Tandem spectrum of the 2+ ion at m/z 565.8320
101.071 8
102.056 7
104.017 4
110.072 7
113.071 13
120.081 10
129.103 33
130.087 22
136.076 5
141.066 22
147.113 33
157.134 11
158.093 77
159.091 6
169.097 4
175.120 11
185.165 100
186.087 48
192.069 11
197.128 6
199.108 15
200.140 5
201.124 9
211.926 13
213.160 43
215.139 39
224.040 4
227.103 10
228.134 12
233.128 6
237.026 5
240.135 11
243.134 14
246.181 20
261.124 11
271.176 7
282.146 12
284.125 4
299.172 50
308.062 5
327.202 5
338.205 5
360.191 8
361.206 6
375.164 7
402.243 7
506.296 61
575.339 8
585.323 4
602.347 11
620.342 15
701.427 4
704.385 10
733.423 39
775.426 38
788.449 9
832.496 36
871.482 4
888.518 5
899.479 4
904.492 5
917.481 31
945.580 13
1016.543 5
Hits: {"NALVLNPYVK": "99%"}
Monoisotopic mass: 1129.6495 Da
Bonds covered: 7 of 9
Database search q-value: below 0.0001
Taxon: Bacillus subtilis
Peak assignments: 147.113 = y1, 246.181 = y2, 506.296 = y4, 620.342 = y5, 733.423 = y6, 832.496 = y7, 945.580 = y8, 186.087 = b2, 299.172 = b3, 129.103 = y1-H2O, 130.087 = y1-NH3, 282.146 = b3-NH3, 158.093 = a2, 271.176 = a3, 185.165 = internal LV-CO, 200.140 = internal LN-CO, 213.160 = internal LV, 228.134 = internal LN, 233.128 = internal PY-CO, 261.124 = internal PY, 327.202 = internal VLN, 360.191 = internal PYV, 375.164 = internal NPY, 136.076 = imm Y

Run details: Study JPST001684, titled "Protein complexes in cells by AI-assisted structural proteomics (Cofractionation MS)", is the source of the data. Sample source (organism): Bacillus subtilis subsp. subtilis str. 168. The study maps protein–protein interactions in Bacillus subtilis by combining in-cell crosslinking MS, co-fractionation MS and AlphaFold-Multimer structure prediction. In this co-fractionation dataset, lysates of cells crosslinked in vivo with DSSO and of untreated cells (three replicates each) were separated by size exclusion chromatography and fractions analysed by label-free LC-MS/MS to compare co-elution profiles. Experimental condition: strain: 168. Cleaved with trypsin. MS used: Q Exactive.